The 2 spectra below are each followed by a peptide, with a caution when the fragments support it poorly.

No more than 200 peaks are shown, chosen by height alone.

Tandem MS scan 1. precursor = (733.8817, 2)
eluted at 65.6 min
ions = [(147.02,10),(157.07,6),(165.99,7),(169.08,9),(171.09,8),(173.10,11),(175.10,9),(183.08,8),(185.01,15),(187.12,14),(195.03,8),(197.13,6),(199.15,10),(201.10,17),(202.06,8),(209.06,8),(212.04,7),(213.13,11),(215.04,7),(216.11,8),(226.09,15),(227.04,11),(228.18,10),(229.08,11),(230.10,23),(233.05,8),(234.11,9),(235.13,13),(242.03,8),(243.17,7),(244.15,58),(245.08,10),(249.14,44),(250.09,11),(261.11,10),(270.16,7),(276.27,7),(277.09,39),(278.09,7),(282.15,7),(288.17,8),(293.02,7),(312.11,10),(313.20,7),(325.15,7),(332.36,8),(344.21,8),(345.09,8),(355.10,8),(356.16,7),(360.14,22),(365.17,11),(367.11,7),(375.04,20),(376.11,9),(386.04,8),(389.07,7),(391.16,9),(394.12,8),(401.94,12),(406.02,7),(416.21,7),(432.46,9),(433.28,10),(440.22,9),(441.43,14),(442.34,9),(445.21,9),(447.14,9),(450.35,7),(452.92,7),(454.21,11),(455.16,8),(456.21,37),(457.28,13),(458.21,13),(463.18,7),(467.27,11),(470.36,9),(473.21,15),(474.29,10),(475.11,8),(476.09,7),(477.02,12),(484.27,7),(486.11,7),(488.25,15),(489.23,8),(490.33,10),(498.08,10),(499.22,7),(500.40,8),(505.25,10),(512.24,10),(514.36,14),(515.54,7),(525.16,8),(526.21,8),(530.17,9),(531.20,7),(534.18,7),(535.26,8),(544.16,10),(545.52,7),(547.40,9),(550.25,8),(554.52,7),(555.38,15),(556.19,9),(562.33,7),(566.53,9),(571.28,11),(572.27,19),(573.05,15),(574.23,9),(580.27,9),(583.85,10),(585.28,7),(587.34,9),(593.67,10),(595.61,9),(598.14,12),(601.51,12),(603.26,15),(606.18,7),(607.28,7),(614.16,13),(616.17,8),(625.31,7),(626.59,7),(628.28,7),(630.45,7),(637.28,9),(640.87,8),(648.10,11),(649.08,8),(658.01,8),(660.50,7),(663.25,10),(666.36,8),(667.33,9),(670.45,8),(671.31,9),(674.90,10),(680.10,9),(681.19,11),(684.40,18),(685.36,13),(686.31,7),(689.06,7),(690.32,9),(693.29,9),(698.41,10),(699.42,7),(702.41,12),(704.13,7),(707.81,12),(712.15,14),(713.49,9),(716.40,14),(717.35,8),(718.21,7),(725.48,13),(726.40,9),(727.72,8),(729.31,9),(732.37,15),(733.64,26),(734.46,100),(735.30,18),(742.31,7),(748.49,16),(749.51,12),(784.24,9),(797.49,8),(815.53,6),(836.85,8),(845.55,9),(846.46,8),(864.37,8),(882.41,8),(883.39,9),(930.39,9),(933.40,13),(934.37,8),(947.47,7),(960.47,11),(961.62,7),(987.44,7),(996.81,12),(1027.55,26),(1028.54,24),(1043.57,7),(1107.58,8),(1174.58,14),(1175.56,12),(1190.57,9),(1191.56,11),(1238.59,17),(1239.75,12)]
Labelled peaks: 147.02 [y1 +K]; 244.15 [y2 +P]; 456.21 [y4 +PD]; 555.38 [y5 +V]; 815.53 [y7 +FI]; 930.39 [y8 +D]; 1027.55 [y9 +P]; 1190.57 [y10 +Y]; 277.09 [b2 +IY]; 440.22 [b3 +Y]; 226.09 [y2-H2O]; 249.14 [a2]; 457.28 [y4 M+1]
Possible peptides:
* IYYPDFIVPDPK - 65%
* none of these - 35%

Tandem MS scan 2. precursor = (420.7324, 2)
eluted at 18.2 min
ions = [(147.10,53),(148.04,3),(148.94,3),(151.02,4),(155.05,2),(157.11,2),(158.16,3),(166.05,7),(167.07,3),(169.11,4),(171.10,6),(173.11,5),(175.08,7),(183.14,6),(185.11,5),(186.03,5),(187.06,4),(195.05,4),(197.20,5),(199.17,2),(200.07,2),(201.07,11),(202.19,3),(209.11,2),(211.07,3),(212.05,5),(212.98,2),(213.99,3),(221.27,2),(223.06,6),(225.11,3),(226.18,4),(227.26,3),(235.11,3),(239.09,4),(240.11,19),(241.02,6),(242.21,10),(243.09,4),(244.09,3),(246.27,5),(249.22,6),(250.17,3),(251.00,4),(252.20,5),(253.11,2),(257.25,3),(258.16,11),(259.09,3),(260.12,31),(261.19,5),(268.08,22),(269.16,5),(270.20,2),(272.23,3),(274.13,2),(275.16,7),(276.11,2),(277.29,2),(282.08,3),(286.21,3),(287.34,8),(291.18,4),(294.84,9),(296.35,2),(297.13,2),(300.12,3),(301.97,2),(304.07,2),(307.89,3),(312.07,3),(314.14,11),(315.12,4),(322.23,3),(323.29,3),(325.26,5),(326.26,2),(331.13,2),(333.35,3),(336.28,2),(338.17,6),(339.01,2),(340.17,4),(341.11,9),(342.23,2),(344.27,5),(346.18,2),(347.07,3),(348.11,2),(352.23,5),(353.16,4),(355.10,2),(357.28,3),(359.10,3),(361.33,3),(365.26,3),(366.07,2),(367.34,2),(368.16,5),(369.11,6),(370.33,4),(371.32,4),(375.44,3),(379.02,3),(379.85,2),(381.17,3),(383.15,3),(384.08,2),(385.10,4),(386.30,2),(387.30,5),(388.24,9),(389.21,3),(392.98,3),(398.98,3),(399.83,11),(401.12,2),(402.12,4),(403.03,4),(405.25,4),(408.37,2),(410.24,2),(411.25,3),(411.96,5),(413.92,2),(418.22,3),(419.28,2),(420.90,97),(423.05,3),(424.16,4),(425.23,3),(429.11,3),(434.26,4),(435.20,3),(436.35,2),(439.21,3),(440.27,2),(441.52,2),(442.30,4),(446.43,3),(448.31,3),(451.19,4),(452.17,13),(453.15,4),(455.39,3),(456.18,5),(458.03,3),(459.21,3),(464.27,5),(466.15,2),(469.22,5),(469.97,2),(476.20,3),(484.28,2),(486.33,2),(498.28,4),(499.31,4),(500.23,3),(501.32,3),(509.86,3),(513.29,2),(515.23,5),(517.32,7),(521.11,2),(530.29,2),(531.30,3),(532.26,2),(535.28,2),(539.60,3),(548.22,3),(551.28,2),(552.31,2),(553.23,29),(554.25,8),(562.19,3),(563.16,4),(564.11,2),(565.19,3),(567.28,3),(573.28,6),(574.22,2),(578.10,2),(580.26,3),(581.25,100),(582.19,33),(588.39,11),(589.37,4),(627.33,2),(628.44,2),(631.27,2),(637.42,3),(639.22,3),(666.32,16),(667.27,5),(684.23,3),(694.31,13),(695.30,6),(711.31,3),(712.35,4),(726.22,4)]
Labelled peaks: 147.10 [y1 +K]; 260.12 [y2 +I]; 388.24 [y3 +K]; 581.25 [b5]; 694.31 [b6 +I]; 242.21 [y2-H2O]; 553.23 [a5]; 666.32 [a6]; 389.21 [y3 M+1]; 695.30 [b6 M+1]
Possible peptides:
* EEHGKIK - 30%
* DHSIQIK - 25%
* none of these - 45%
More than one peptide fits the precursor and some of the fragments.

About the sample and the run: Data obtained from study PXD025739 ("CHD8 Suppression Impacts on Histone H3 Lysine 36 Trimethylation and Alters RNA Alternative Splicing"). Sample from Homo sapiens. Sample details: strain: iPSC-derived neural progenitor line GM8330-8; material: nuclear fraction; treatment: CHD8 immunoprecipitation (antibody NB100-60417, N-terminal); extract: co-immunoprecipitate, in-gel trypsin digest. Protein cleavage by trypsin. Note that the data were acquired on Orbitrap Fusion with HCD fragmentation. Fragment m/z values are accurate only to about 0.5.